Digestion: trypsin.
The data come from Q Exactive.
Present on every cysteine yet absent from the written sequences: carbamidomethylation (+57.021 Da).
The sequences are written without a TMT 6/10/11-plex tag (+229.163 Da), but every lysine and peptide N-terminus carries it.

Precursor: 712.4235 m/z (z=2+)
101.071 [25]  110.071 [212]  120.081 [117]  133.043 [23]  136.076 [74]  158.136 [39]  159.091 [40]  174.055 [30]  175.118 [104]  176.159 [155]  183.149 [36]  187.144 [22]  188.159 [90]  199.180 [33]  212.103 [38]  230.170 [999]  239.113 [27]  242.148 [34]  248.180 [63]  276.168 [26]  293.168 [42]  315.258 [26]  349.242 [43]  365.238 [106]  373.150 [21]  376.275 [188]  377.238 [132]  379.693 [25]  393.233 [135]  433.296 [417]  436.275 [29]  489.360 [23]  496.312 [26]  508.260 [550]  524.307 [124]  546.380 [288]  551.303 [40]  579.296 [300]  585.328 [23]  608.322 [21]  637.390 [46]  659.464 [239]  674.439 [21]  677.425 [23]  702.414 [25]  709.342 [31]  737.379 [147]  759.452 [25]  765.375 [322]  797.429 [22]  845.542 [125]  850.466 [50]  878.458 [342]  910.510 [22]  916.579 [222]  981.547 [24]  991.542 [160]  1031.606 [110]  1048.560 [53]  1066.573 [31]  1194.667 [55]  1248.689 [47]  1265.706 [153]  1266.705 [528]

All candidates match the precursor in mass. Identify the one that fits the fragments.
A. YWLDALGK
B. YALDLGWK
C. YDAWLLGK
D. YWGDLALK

C; YDAWLLGK. Matching the b and y ions to the spectrum gives 9 for A, 4 for B, 14 for C and 6 for D.

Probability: 99%
Assignments:
immonium Y 136.076
immonium W 159.091
intact tag 230.170
a1 365.238
internal DAW 373.150
y1 376.275
b1 393.233
y2 433.296
b2 508.260
y3 546.380
a3 551.303
b3 579.296
y4 659.464
a4 737.379
b4 765.375
y5 845.542
a5 850.466
b5 878.458
y6 916.579
b6 991.542
y7 1031.606
b7 1048.560